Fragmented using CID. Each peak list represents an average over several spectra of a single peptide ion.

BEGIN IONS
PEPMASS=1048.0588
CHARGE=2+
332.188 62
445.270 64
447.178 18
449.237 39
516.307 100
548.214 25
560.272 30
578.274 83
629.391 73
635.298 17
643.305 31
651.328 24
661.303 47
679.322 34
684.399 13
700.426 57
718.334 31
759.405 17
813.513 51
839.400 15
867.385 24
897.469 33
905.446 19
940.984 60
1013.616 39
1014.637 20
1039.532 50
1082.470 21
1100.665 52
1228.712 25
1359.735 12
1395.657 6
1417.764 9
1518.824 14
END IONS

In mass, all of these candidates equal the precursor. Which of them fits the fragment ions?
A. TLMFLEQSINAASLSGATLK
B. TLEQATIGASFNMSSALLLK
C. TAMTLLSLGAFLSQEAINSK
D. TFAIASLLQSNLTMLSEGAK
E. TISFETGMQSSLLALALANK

E, sequence TISFETGMQSSLLALALANK. Looking at matched b and y ions, we get 1 for A, 1 for B, 0 for C, 0 for D and 19 for E.

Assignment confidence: 0.99
Matched peaks: y3 = 332.19; y4 = 445.27; b4 = 449.24; y5 = 516.31; b5-H2O = 560.27; b5 = 578.27; y6 = 629.39; a6 = 651.33; b6-H2O = 661.30; b6 = 679.32; y7 = 700.43; b7-H2O = 718.33; y15^2 = 759.41; y8 = 813.51; b8 = 867.39; y17^2 = 897.47; y18^2 = 940.98; y10 = 1013.62; p-NH3^2 = 1039.53; b10 = 1082.47; y11 = 1100.67; y12 = 1228.71; y13 = 1359.74; b13 = 1395.66